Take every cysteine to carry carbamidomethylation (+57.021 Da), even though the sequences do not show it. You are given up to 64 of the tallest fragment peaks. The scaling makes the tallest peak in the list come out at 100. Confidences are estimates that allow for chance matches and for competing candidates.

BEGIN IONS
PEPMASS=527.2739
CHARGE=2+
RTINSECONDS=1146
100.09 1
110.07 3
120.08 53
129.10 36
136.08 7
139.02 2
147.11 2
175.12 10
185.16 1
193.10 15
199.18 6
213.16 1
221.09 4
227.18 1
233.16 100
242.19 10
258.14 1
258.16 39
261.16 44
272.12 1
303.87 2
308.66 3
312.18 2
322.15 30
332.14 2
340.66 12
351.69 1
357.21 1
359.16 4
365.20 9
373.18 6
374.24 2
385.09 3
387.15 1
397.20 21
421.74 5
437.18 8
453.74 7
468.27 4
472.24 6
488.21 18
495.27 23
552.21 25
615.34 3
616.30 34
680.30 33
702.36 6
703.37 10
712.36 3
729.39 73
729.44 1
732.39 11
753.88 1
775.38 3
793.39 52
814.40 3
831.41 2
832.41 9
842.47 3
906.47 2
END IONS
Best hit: FILKDDM(ox)R
Probability: 0.99
Theoretical neutral mass: 1052.5325 Da; Share of listed intensity explained: 84%; Backbone bonds with an ion: 7 of 7; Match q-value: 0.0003; Organism: Homo sapiens; Residues the ladder does not order: none
Identified fragments:
y1 175.12
y2 322.15
y3 437.18
y4 552.21
y5 680.30
y5^2 340.66
y6 793.39
y6^2 397.20
y7 906.47
y7^2 453.74
b2 261.16
b3 374.24
b6 732.39
y2-CH4SO 258.16
y3-CH4SO 373.18
y4-CH4SO 488.21
y5-CH4SO 616.30
y5-CH4SO^2 308.66
y5-NH3^2 332.14
y6-CH4SO 729.39
y6-H2O 775.38
y6-CH4SO^2 365.20
y7-CH4SO 842.47
y7-CH4SO^2 421.74
a2 233.16
precursor-CH4SO^2 495.27
internal IL-CO 199.18
internal IL 227.18
internal LK 242.19
internal LKD 357.21
internal KDD 359.16
internal LKDD 472.24
immonium F 120.08

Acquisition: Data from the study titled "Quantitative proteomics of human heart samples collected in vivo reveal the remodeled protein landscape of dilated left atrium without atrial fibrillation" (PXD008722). The sample was prepared from Homo sapiens. The sample: material: right atrium biopsy; clinical group: mitral valve regurgitation; fraction: 7. Proteolytic enzyme: trypsin. The spectra come from Q Exactive, and fragmentation was by HCD.